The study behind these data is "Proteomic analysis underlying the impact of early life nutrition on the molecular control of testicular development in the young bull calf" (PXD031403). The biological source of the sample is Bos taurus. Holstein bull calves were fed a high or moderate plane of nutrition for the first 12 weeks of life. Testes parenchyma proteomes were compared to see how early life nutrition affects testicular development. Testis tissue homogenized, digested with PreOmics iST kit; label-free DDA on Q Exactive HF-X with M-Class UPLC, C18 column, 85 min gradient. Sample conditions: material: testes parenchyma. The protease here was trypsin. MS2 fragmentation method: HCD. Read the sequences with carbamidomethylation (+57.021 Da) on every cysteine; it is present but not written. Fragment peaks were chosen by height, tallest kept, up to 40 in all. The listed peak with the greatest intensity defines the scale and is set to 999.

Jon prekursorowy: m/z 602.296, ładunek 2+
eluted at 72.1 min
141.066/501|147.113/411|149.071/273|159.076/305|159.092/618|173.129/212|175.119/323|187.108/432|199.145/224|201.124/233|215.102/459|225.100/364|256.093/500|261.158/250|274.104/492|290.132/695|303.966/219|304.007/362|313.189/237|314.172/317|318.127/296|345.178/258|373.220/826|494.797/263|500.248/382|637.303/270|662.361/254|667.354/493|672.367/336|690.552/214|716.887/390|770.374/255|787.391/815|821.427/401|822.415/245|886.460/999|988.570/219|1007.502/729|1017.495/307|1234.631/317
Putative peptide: WMVDAIDPTR
Estimated confidence: very strong
Also possible: none in contention
Elemental formula: C53H82N14O16S; Theoretical neutral mass: 1202.5754 Da; Backbone bonds with an ion: 6 of 9; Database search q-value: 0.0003; From protein: Outer mitochondrial transmembrane helix translocase (ATAD1, F6QV99); Protein positions: 36-45; Precursor neutral mass: 1202.577 Da
Peak labels: W immonium = 159.09, y1+ = 175.12, a2+ = 290.13, b2+ = 318.13, y3+ = 373.22, y9-H2O++ = 500.25, y6+ = 672.37, y7-NH3+ = 770.37, y7+ = 787.39, y8+ = 886.46, y9+ = 1017.50
Probably co-isolated: GTDVVVNLWALHHSEK [z=3] - y1+ = 147.11, b2+ = 159.08, b3+ = 274.10, y5+ = 637.30, y7+ = 821.43, y8+ = 1007.50, y10+ = 1234.63